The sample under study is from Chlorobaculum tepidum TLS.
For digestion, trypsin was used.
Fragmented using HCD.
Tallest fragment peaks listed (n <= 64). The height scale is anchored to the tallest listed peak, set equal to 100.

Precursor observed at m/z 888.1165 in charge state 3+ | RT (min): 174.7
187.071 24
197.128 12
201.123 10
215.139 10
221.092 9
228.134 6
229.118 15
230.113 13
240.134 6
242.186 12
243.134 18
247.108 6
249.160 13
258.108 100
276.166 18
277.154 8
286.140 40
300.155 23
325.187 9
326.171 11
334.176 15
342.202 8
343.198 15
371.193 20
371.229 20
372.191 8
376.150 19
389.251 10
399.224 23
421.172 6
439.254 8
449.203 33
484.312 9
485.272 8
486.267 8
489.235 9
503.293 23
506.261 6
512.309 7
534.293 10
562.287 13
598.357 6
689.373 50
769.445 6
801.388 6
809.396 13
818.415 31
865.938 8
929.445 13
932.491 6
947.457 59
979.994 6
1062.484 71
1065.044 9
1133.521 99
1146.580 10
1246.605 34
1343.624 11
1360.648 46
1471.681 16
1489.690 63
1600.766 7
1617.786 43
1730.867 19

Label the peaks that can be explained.
  187.07 internal GE
  197.13 internal IT-H2O
  201.12 internal LD-CO
  215.14 internal IT
  221.09 internal YG
  228.13 internal NL
  229.12 internal LD
  230.11 a3
  242.19 internal LK
  243.13 internal EL
  249.16 internal LY-CO
  258.11 b3
  276.17 y2
  277.15 internal LY
  286.14 internal GLD
  300.16 internal GEL
  334.18 internal LYG
  342.20 internal LDI
  343.20 a4
  371.19 b4
  371.23 internal LKE
  389.25 y3
  399.22 internal GLDI
  449.20 internal YGLD
  484.31 internal ILKE
  485.27 internal LKEN
  486.27 y4-NH3
  503.29 y4
  689.37 y5
  809.40 y13++
  818.42 y6
  865.94 y14++
  929.45 y7-H2O
  947.46 y7
  979.99 y16++
  1062.48 y8
  1065.04 y18++
  1133.52 y9
  1146.58 y19++
  1246.61 y10
  1343.62 y11-NH3
  1360.65 y11
  1471.68 y12-H2O
  1489.69 y12
  1600.77 y13-NH3
  1617.79 y13
  1730.87 y14

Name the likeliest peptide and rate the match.
AGELYGLDILKENLADEEWNITR 99%

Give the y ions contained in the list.
y2, y3, y4, y5, y6, y7, y8, y9, y10, y11, y12, y13, y14, y16, y18 and y19.

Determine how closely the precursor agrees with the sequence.
Theory gives m/z 888.1168; the error is then -0.4 ppm.

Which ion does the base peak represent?
The peak at m/z 258.108 is the ion b3, which here means the first 3 residues (AGE), charge 1+.

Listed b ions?
b3 and b4.